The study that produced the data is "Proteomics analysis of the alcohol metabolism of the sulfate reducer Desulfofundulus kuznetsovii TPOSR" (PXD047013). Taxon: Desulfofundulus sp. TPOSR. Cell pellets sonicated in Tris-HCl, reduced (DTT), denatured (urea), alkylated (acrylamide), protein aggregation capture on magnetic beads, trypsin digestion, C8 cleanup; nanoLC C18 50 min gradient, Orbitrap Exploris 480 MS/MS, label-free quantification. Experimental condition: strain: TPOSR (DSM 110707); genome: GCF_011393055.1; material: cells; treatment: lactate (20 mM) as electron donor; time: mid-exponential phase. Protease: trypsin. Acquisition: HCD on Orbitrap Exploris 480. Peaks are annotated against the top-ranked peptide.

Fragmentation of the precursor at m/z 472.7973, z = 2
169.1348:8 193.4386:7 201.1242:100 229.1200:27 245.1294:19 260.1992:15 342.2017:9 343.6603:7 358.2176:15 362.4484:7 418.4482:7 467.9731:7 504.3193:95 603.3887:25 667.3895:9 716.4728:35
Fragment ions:
260.1992,y2 +LK
504.3193,y4 +PF
603.3887,y5 +V
716.4728,y6 +L
229.1200,b2 +DL
342.2017,b3 +L
667.3895,b6-H2O
201.1242,a2
245.1294,PF internal
Sequence: DLLVPFLK
Estimated confidence: 0.98
Alternative assignments: n/a
Chemical formula: C47H77N9O11
Precursor error: +6.1 ppm
Precursor neutral mass: 943.580 Da
Specificity: one end was not made by the enzyme
Order taken from the database: D1-L2, P5-F6, L7-K8